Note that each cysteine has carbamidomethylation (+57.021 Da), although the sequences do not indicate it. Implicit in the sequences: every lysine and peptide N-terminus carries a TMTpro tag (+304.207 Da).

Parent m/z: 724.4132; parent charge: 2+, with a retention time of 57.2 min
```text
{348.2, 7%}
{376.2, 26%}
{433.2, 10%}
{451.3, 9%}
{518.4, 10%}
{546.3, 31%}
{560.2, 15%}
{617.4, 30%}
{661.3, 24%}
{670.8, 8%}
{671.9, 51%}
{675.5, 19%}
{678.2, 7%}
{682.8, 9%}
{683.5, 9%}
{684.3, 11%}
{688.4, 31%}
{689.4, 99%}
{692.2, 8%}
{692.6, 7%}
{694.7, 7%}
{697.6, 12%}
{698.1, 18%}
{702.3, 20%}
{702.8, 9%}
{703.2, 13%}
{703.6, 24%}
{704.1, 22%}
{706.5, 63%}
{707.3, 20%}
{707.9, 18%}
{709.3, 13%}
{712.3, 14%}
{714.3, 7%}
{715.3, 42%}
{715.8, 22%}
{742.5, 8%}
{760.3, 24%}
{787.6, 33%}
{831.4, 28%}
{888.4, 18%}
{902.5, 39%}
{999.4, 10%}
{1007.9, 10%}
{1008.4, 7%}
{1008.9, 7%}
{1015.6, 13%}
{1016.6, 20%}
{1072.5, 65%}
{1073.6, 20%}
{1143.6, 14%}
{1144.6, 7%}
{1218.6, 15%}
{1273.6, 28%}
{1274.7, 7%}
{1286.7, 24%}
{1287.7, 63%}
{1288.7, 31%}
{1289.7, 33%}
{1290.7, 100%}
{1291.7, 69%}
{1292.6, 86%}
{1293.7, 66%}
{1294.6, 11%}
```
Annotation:
348.2 a1
376.2 b1
433.2 b2
518.4 a3
546.3 b3
560.2 y6
617.4 b4
661.3 y7
688.4 b5
715.3 p-H2O++
742.5 y8-H2O
760.3 y8
787.6 b6
831.4 y9
888.4 b7
902.5 y10
1015.6 y11
1016.6 b9
1072.5 y12
1273.6 b12
1274.7 b12 13C
Peptide: AGLAAVTGAGAER
Reliability: confident
Other contenders: none
Mods: only the fixed ones
Monoisotopic mass: 1446.8115 Da
Explained intensity: 32%
Bonds covered: 9 of 12
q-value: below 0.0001
From protein: Mycothiol-dependent maleylpyruvate isomerase metal-binding domain-containing protein (KY5_6438, A0A291QIX1)
Precursor neutral mass: 1446.812 Da
Order not fixed by the main ion series: G8-A9, G10-E12

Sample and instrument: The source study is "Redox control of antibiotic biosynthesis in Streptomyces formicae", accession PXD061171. Source organism: Streptomyces formicae. Experimental condition: material: whole-cell biomass; medium: SFM agar; time: 5 days growth. Digestion: trypsin. Acquisition: CID on Orbitrap Eclipse. Fragment tolerance: 0.5 m/z.